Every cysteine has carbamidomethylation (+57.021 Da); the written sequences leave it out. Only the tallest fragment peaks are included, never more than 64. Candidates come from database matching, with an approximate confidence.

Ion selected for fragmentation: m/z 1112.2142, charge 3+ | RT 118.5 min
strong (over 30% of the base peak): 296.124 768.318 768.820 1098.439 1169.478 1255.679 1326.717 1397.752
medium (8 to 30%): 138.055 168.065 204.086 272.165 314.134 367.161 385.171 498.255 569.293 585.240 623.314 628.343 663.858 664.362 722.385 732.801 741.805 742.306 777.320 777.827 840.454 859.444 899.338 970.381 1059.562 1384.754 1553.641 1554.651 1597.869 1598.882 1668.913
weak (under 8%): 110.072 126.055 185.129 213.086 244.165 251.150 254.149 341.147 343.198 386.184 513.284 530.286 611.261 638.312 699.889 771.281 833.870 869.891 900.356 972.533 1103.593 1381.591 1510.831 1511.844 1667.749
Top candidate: (-17.03)-QAGAYHCQAQAPDTAIASLAAPVSLHVSYTPR - 0.99
Modifications: cyclisation to pyroglutamate on the N-terminus
Chemical formula: C146H224N42O46S
Monoisotopic mass: 3333.6201 Da
Share of listed intensity explained: 82%
Backbone bonds with an ion: 19 of 31
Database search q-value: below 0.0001
Precursor neutral mass: 3333.621 Da
Order taken from the database: Q1-H6, P12-T14, P22-V23, S28-R32
Matched peaks:
110.072: H immonium
185.129: AI internal
213.086: PD internal
251.150: LH internal
296.124: PDT-18 internal
314.134: PDT internal
343.198: AIAS internal
385.171: APDT internal
498.255: PDTAI internal
530.286: y9^2
569.293: PDTAIA internal
585.240: b11^2
611.261: b6
623.314: y5
628.343: y11^2
663.858: y12^2
664.362: y12^2+i
722.385: y6
732.801: b14-18^2
741.805: b14^2
742.306: b14^2+i
768.318: b15-18^2
768.820: b15-17^2
771.281: b7
777.320: b15^2
777.827: b15^2+i
833.870: b16^2
859.444: y7
899.338: b8
970.381: b9
972.533: y8
1059.562: y9
1098.439: b10
1169.478: b11
1255.679: y11
1326.717: y12
1397.752: y13
1510.831: y14
1511.844: y14+i
1553.641: b15
1554.651: b15+i
1597.869: y15
1598.882: y15+i
1668.913: y16

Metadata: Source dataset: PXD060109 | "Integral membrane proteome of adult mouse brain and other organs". The sample analysed here came from Mus musculus. Conditions of this sample: genotype: wild type; material: spleen; extract: integral membrane fraction (carbonate-extracted); time: adult. The digestion used trypsin.